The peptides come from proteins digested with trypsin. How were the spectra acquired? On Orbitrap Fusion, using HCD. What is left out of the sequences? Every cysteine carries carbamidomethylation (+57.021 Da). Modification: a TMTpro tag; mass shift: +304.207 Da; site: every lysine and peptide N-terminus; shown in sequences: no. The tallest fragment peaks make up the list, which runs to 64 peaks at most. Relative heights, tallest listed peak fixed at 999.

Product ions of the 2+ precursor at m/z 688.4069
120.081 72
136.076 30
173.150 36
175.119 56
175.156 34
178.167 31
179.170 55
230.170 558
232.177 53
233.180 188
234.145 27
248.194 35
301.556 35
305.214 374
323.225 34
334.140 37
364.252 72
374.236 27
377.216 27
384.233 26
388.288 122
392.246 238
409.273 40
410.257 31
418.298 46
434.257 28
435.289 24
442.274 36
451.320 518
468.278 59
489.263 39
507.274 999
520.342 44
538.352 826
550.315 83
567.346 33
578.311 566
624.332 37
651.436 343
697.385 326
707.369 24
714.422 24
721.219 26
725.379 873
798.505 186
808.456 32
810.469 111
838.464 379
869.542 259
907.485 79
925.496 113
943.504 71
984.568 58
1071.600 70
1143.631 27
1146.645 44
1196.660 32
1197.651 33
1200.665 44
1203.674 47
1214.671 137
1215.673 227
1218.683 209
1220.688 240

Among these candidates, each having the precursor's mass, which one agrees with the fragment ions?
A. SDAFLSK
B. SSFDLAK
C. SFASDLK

SDAFLSK, labeled A. The b and y ion matches total 12 for A, 4 for B and 5 for C.

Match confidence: 99%
Matched peaks: [(120.081, "F immonium"), (305.214, "intact tag"), (334.140, "int. DAF"), (364.252, "a1"), (392.246, "b1"), (451.320, "y1"), (489.263, "b2-H2O"), (507.274, "b2"), (520.342, "y2-H2O"), (538.352, "y2"), (550.315, "a3"), (578.311, "b3"), (651.436, "y3"), (697.385, "a4"), (707.369, "b4-H2O"), (725.379, "b4"), (798.505, "y4"), (810.469, "a5"), (838.464, "b5"), (869.542, "y5"), (907.485, "b6-H2O"), (925.496, "b6"), (984.568, "y6")]